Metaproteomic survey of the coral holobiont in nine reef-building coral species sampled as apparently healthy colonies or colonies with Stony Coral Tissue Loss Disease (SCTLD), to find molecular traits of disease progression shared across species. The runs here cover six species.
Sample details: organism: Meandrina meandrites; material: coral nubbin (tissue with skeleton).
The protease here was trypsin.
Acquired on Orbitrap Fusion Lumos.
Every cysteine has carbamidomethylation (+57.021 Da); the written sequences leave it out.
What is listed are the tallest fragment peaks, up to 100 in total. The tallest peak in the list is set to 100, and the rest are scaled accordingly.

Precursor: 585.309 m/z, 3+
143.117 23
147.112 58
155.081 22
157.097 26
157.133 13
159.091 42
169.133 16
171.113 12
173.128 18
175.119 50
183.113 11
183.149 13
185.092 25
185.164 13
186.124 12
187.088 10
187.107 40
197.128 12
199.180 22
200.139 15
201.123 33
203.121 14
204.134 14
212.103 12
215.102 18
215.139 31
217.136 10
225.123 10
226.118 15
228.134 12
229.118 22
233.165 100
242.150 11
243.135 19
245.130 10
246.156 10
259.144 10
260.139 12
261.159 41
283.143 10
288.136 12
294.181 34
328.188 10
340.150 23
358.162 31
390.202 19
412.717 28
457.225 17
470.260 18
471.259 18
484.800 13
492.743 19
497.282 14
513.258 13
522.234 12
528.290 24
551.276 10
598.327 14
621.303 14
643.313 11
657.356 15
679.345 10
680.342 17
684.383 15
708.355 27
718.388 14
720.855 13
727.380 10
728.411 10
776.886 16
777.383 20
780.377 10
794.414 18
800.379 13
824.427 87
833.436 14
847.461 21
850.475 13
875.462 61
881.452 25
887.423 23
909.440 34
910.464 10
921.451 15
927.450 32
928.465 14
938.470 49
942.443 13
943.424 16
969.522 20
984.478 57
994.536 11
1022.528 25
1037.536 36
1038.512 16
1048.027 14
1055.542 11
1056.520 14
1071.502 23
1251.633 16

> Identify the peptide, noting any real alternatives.
FLEIDVVNPETHGVGK
Reliability: 0.99

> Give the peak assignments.
y1 (147.112) | y2-H2O (186.124) | y2-NH3 (187.107) | y2 (204.134) | a2 (233.165) | b2 (261.159) | IDV internal (328.188) | EID-H2O internal (340.150) | EID internal (358.162) | b3 (390.202) | y8 2+ (412.717) | y5 (497.282) | PETHG internal (522.234) | y6 (598.327) | y7 (727.380) | y8 (824.427) | y9-NH3 (921.451) | y9 (938.470) | y10 (1037.536) | y12 (1251.633)

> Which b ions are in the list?
b2 and b3.